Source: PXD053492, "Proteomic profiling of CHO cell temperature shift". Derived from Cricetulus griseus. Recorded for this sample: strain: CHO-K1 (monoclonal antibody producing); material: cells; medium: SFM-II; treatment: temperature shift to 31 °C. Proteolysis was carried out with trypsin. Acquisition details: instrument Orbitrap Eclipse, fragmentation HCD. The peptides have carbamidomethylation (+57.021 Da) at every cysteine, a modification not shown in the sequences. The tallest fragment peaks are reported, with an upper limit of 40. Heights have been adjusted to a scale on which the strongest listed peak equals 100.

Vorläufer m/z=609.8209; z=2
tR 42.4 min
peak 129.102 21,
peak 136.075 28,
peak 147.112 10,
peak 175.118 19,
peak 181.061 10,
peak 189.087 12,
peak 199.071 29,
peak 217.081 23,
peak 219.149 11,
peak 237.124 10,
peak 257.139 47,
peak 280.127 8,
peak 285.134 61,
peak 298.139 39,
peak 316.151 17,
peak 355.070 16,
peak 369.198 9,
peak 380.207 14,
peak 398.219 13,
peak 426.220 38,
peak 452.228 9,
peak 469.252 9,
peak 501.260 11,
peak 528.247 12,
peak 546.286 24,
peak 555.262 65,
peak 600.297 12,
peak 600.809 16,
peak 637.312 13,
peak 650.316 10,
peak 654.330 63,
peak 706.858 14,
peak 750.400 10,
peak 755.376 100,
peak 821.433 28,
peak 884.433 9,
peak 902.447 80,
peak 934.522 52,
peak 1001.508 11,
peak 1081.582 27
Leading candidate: HFIALSTNTSK (90%)
Molecular formula: C54H87N15O17
Monoisotopic mass: 1217.6404 Da
Bond coverage: 6 of 10
Protein: Glucose-6-phosphate isomerase (GPI, P50309)
Protein positions: 242-252
Taxon: Cricetulus griseus
Precursor neutral mass: 1217.627 Da
Order not fixed by the main ion series: S6-S10
Fragment matches: 285.134 b2, 934.522 y9, 257.139 a2, 821.433 y8, 1081.582 y10, 129.102 y1-H2O, 380.207 b3-H2O, 398.219 b3, 637.312 y6, 147.112 y1, 750.400 y7, 469.252 b4
Probable co-eluting peptide: ESVFTVEGGHR, charge 2, m/z 609.30; its peaks: 175.118 y1, 217.081 b2, 316.151 b3, 369.198 y3, 426.220 y4, 555.262 y5, 654.330 y6, 755.376 y7, 902.447 y8, 1001.508 y9